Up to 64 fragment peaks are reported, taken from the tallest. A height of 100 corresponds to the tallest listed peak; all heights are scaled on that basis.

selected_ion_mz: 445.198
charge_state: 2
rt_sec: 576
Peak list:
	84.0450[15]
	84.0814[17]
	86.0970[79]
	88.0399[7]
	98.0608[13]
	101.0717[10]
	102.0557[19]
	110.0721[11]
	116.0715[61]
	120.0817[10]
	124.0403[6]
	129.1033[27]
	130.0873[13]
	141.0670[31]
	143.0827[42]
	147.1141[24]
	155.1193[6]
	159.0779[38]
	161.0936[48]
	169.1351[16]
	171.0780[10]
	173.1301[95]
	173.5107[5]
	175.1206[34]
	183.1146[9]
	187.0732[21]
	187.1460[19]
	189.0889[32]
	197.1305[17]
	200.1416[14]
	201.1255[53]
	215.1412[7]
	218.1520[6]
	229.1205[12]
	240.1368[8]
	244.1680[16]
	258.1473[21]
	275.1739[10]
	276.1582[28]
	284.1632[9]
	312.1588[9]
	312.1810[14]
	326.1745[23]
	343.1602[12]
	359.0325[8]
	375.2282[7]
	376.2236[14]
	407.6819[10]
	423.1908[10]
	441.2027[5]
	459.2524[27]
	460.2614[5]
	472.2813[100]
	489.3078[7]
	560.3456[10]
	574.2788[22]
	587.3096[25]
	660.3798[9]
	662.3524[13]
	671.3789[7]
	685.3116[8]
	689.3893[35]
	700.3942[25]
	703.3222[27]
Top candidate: GEEDFHR
Conf.: firm
Theoretical neutral mass: 888.3726 Da
Intensity explained: 20%
Backbone bonds with an ion: 5 of 6
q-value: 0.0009
Source protein: Serine hydroxymethyltransferase, cytosolic (SHM2, P37291)
Location: 405-411
Termini: one end was not made by the enzyme
Order taken from the database: G1-E2
Matched peaks: 159.0779 is a2, 175.1206 is y1, 459.2524 is y3, 703.3222 is y5, 574.2788 is y4, 187.0732 is b2, 102.0557 is E immonium, 84.0450 is E-H2O immonium, 312.1810 is y2, 343.1602 is y5-H2O^2, 110.0721 is H immonium, 120.0817 is F immonium, 407.6819 is y6-H2O^2, 685.3116 is y5-H2O, 88.0399 is D immonium

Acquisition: In terms of species, the sample is from Saccharomyces cerevisiae. The sample: method: nano C18 LC, Orbitrap Fusion DDA, label-free. Cleavage enzyme: trypsin. Method used for fragmentation: HCD.